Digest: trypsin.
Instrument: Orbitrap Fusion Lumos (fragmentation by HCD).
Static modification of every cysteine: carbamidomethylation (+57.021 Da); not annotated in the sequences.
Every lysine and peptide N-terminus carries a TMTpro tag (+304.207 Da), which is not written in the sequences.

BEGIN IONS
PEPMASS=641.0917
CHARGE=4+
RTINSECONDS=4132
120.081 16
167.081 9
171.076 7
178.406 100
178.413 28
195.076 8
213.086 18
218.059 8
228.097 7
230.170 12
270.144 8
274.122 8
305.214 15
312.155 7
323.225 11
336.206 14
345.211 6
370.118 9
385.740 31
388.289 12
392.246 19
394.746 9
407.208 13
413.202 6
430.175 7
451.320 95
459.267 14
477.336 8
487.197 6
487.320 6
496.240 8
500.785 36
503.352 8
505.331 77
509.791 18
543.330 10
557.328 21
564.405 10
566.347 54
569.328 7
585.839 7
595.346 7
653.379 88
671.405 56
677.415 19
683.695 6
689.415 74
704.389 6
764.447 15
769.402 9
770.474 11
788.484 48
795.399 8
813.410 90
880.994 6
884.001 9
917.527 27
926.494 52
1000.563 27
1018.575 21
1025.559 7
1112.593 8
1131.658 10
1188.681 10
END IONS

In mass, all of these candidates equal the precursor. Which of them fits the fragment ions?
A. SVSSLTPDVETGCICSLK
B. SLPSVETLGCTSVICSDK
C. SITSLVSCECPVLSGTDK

SLPSVETLGCTSVICSDK, labeled B. Matched b and y ions per candidate: 3 for A, 16 for B and 4 for C.

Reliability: 99%
Marked peaks: {"218.059": "GC internal", "274.122": "IC internal", "305.214": "intact tag", "392.246": "b1", "407.208": "y4^2", "413.202": "PSVE internal", "451.320": "y1", "477.336": "a2", "487.320": "b2-18", "505.331": "b2", "566.347": "y2", "653.379": "y3", "671.405": "b4-18", "689.415": "b4", "770.474": "b5-18", "788.484": "b5", "795.399": "y4-18", "813.410": "y4", "917.527": "b6", "926.494": "y5", "1000.563": "b7-18", "1018.575": "b7", "1025.559": "y6", "1112.593": "y7", "1131.658": "b8", "1188.681": "b9"}